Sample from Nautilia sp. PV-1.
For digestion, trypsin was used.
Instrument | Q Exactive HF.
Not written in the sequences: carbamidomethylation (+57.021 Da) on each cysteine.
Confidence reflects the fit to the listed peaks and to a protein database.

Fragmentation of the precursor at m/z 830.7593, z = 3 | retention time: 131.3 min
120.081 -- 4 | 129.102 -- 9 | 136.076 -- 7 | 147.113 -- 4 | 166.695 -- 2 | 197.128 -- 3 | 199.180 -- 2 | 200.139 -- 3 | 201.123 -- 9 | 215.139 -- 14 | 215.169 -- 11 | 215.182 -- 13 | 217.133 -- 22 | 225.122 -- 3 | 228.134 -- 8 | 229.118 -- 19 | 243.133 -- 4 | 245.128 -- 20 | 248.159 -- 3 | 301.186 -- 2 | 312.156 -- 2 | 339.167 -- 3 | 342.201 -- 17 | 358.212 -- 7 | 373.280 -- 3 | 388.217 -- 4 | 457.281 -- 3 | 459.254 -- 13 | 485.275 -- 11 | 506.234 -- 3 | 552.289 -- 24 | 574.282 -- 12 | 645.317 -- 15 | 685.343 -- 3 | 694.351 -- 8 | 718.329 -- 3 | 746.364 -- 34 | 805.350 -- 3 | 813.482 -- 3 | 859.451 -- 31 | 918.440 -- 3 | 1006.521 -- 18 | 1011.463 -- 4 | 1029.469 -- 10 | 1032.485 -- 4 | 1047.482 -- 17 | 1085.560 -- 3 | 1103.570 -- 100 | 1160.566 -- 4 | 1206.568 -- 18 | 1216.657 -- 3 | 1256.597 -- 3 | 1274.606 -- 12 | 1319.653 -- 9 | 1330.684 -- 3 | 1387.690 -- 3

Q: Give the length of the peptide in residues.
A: Length: 23 residues.

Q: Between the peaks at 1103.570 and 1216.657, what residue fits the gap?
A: Observed difference: 113.087. Matching residue: leucine or isoleucine (L/I). Residue mass: 113.084.

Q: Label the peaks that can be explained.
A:
147.113 → y(1)
301.186 → y(3)
388.217 → y(4)
459.254 → y(5)
574.282 → y(6)
645.317 → y(7)
746.364 → y(8)
859.451 → y(9)
1006.521 → y(10)
1103.570 → y(11)
552.289 → y(11)++
1216.657 → y(12)
243.133 → b(2)
918.440 → b(8)
1047.482 → b(9)
1160.566 → b(10)
1274.606 → b(11)
1387.690 → b(12)
694.351 → b(12)++
129.102 → y(1)-H2O
1085.560 → y(11)-H2O
225.122 → b(2)-H2O
312.156 → b(3)-H2O
1029.469 → b(9)-H2O
1256.597 → b(11)-H2O
685.343 → b(12)-H2O++
215.139 → a(2)
200.139 → IN-CO internal
201.123 → LS internal
217.133 → PF-CO internal
228.134 → IN internal
245.128 → PF internal
358.212 → LPF internal
120.081 → immonium F

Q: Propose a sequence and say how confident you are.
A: ELSTKEETEINLPFITADASGPK (99%)

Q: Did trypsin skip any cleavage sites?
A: 1, after K5.

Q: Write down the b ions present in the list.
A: b2, b8, b9, b10, b11 and b12.

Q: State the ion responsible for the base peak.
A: The m/z 1103.570 peak is y(11), meaning the last 11 residues (PFITADASGPK), charge 1+.

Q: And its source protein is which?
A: Chaperone protein DnaK (dnaK, B9L8Z0, Nautilia profundicola), residues 266 to 288.